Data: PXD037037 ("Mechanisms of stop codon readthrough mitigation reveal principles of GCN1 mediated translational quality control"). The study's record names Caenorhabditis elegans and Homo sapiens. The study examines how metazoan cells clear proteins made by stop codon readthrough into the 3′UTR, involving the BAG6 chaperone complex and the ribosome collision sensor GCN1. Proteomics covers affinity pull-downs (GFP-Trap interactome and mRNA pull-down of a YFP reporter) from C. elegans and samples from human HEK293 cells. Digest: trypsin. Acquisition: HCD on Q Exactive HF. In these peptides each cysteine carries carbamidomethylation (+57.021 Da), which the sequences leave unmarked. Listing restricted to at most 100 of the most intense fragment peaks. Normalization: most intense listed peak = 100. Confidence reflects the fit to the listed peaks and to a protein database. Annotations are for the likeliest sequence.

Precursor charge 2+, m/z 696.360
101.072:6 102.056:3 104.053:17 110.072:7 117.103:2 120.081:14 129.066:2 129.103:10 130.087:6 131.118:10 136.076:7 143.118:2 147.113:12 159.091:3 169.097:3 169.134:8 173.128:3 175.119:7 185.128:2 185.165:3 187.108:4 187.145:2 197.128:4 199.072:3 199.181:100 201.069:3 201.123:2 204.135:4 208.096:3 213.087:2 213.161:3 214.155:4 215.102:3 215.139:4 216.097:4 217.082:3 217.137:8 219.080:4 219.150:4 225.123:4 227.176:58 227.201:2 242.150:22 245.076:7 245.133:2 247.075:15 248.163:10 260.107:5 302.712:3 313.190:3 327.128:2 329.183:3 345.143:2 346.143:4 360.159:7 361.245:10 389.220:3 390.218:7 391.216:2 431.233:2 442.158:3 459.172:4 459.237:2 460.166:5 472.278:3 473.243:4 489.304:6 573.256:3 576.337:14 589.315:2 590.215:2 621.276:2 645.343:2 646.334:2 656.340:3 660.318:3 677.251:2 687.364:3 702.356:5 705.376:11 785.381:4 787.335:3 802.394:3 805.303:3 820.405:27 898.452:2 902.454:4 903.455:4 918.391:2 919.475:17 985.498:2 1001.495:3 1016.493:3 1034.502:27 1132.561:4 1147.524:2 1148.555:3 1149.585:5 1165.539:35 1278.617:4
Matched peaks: 101.072 Q immonium | 102.056 E immonium | 104.053 M immonium | 129.103 y(1)-H2O | 130.087 y(1)-NH3 | 147.113 y(1) | 187.108 internal DV-CO | 187.145 internal LT-CO | 197.128 internal LT-H2O | 199.072 internal ES-H2O | 199.181 a(2) | 214.155 internal QL-CO | 215.102 internal DV | 215.139 internal LT | 216.097 internal SQ | 217.082 internal ES | 217.137 internal LM-CO | 219.080 internal MD-CO | 227.176 b(2) | 242.150 internal QL | 245.076 internal DE | 245.133 internal LM | 247.075 internal MD | 248.163 y(2) | 327.128 internal ESQ-H2O | 329.183 internal SQL | 345.143 internal ESQ | 346.143 internal MDV | 360.159 internal LMD | 361.245 y(3) | 459.172 internal DVDE | 460.166 internal DESQ | 472.278 y(4)-NH3 | 473.243 b(4) | 489.304 y(4) | 576.337 y(5) | 705.376 y(6) | 802.394 y(7)-H2O | 820.405 y(7) | 902.454 y(8)-NH3 | 903.455 y(8)-NH3 M+1 | 919.475 y(8) | 1016.493 y(9)-H2O | 1034.502 y(9) | 1147.524 y(10)-H2O | 1165.539 y(10) | 1278.617 y(11)
Rank 1: LLMDVDESQLTK, near certain
Mods: none
Cleavages seen: 11 of 11
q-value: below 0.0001
Neutral mass: 1390.705 Da